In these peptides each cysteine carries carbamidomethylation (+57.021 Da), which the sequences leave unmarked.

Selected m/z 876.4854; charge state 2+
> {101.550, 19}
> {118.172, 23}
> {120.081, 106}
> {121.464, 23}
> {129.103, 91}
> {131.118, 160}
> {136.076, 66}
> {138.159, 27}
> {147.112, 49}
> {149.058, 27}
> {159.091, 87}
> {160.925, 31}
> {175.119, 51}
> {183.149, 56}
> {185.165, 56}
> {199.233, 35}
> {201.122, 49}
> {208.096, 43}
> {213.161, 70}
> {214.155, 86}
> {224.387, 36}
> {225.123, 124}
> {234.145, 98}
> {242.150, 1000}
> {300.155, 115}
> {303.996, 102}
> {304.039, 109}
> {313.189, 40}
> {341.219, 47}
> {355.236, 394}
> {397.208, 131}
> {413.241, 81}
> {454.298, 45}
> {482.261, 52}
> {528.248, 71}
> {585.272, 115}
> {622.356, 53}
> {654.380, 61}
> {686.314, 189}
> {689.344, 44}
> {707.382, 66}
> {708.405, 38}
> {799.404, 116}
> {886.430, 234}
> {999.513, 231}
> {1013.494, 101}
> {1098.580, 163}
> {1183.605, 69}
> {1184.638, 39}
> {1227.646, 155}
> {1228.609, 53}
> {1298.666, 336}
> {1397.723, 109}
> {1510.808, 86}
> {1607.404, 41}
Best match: LQLVAEVLSLTGMYSK [99%]
Mods: none | Formula: C79H134N18O24S | Theoretical neutral mass: 1750.9539 Da | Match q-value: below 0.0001 | Neutral mass: 1750.956 Da | Order not shown by the fragments: L1-Q2
Fragment ions:
> {101.550, 19} n/a
> {118.172, 23} n/a
> {120.081, 106} n/a
> {121.464, 23} n/a
> {129.103, 91} y1-H2O
> {131.118, 160} n/a
> {136.076, 66} imm(Y)
> {138.159, 27} n/a
> {147.112, 49} y1
> {149.058, 27} n/a
> {159.091, 87} n/a
> {160.925, 31} n/a
> {175.119, 51} n/a
> {183.149, 56} n/a
> {185.165, 56} LV-CO internal
> {199.233, 35} n/a
> {201.122, 49} LS internal
> {208.096, 43} n/a
> {213.161, 70} LV internal
> {214.155, 86} a2
> {224.387, 36} n/a
> {225.123, 124} b2-NH3
> {234.145, 98} y2
> {242.150, 1000} b2
> {300.155, 115} VAE internal
> {303.996, 102} n/a
> {304.039, 109} n/a
> {313.189, 40} n/a
> {341.219, 47} QLV internal
> {355.236, 394} b3
> {397.208, 131} y3
> {413.241, 81} LVAE internal
> {454.298, 45} b4
> {482.261, 52} n/a
> {528.248, 71} y4
> {585.272, 115} y5
> {622.356, 53} n/a
> {654.380, 61} b6
> {686.314, 189} y6
> {689.344, 44} n/a
> {707.382, 66} n/a
> {708.405, 38} n/a
> {799.404, 116} y7
> {886.430, 234} y8
> {999.513, 231} y9
> {1013.494, 101} n/a
> {1098.580, 163} y10
> {1183.605, 69} n/a
> {1184.638, 39} n/a
> {1227.646, 155} y11
> {1228.609, 53} n/a
> {1298.666, 336} y12
> {1397.723, 109} y13
> {1510.808, 86} y14
> {1607.404, 41} n/a

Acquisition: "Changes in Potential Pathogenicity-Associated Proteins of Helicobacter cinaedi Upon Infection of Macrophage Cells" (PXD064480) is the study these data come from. Sampled organism(s): Helicobacter cinaedi CCUG 18818 = ATCC BAA-847. Sample details: strain: ATCC BAA-847. The protease used was trypsin. Instrument: Q Exactive HF.